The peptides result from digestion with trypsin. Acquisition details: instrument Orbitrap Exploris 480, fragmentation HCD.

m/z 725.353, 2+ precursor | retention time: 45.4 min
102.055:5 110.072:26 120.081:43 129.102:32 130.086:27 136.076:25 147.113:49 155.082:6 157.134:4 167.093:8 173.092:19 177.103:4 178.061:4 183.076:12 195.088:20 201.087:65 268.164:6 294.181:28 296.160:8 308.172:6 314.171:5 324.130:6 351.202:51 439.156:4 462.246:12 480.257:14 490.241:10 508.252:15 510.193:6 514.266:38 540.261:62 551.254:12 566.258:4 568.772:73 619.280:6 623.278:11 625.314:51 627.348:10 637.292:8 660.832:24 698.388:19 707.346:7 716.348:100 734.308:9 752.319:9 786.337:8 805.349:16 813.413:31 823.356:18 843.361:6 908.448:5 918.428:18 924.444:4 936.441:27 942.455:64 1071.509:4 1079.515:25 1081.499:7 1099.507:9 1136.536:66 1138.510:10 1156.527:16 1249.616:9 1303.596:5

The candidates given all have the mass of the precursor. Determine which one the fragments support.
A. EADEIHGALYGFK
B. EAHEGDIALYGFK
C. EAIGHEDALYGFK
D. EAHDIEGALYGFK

Result: C, EAIGHEDALYGFK. Tally of matched b and y ions: 16 for A, 16 for B, 25 for C and 17 for D.

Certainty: confident
Peak labels: 102.055 is a1; 110.072 is H immonium; 120.081 is F immonium; 129.102 is y1-H2O; 130.086 is y1-NH3; 136.076 is Y immonium; 147.113 is y1; 167.093 is internal-GH-CO; 173.092 is a2; 183.076 is b2-H2O; 195.088 is internal-GH; 201.087 is b2; 294.181 is y2; 296.160 is b3-H2O; 308.172 is internal-IGH; 314.171 is b3; 324.130 is internal-GHE; 351.202 is y3; 439.156 is internal-GHED; 480.257 is a5; 490.241 is b5-H2O; 508.252 is b5; 514.266 is y4; 540.261 is y9++; 568.772 is y10++; 619.280 is b6-H2O; 625.314 is y11++; 627.348 is y5; 637.292 is b6; 660.832 is y12++; 698.388 is y6; 716.348 is prec-H2O++; 734.308 is b7-H2O; 752.319 is b7; 805.349 is b8-H2O; 813.413 is y7; 823.356 is b8; 908.448 is a9; 918.428 is b9-H2O; 924.444 is y8-H2O; 936.441 is b9; 942.455 is y8; 1071.509 is a10; 1079.515 is y9; 1081.499 is b10-H2O; 1099.507 is b10; 1136.536 is y10; 1138.510 is b11-H2O; 1156.527 is b11; 1249.616 is y11; 1303.596 is b12